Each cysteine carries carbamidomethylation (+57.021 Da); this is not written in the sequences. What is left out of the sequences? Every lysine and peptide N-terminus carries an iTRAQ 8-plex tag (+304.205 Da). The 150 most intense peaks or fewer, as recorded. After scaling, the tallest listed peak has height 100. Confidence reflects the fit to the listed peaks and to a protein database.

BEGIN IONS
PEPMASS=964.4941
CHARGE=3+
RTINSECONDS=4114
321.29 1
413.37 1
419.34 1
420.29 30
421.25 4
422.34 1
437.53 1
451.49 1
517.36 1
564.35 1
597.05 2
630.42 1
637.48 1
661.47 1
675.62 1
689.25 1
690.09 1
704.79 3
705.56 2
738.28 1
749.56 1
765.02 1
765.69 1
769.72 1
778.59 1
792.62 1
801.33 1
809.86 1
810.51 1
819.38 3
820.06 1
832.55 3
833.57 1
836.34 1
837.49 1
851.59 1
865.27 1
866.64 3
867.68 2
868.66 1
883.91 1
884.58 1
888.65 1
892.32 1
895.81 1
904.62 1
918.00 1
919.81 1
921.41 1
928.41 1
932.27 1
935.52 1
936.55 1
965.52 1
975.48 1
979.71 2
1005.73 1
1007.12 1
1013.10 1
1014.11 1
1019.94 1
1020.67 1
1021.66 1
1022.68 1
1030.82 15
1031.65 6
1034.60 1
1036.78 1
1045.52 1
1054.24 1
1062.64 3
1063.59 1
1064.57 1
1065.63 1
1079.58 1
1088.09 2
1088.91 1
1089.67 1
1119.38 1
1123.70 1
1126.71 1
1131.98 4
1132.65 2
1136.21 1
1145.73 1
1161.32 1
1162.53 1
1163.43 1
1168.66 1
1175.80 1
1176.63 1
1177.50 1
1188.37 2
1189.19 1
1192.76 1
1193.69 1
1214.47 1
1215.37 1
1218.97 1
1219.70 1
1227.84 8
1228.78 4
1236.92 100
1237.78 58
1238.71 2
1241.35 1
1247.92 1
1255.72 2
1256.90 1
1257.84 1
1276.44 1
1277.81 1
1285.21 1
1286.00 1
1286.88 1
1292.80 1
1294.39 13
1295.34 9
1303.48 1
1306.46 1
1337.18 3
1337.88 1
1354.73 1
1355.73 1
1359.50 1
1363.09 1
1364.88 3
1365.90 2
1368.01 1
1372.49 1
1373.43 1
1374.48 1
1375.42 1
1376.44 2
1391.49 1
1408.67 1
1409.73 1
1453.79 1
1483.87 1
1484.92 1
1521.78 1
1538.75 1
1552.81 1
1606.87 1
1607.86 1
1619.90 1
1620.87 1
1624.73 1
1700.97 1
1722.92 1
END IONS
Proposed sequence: DPLSDFFEVESELGRGATSIVYR (99%)
Formula: C122[13C]7H199N32[15N]O42 | Calculated mass: 2890.4656 Da | Cleavages seen: 7 of 22 | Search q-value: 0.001 | Source protein: Calcium/calmodulin-dependent protein kinase type IV (Camk4, P13234) | Position in protein: 36-58 | Precursor neutral mass: 2890.460 Da | Stretches of unproven order: S4-D5, F6-E10, S11-E12, L13-R15, G16-R23
Fragment annotation:
- b1, 420.29
- b1 iso1, 421.25
- y11 2+, 597.05
- y13 2+, 704.79
- b5, 832.55
- b5 iso1, 833.57
- y8, 866.64
- y8 iso1, 867.68
- y18 2+, 1030.82
- y10-NH3, 1062.64
- y10-NH3 iso1, 1063.59
- y20 2+, 1131.98
- y21 2+, 1188.37
- y22 2+, 1236.92

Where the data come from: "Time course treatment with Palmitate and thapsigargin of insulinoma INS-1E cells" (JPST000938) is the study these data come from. The biological source of the sample is Rattus rattus. Recorded for this sample: material: INS-1E insulinoma cells; strain: INS-1E. The protease here was trypsin. Instrument = LTQ Orbitrap Velos; fragmentation = CID. Fragments were measured at unit resolution, so match them within 0.5 m/z.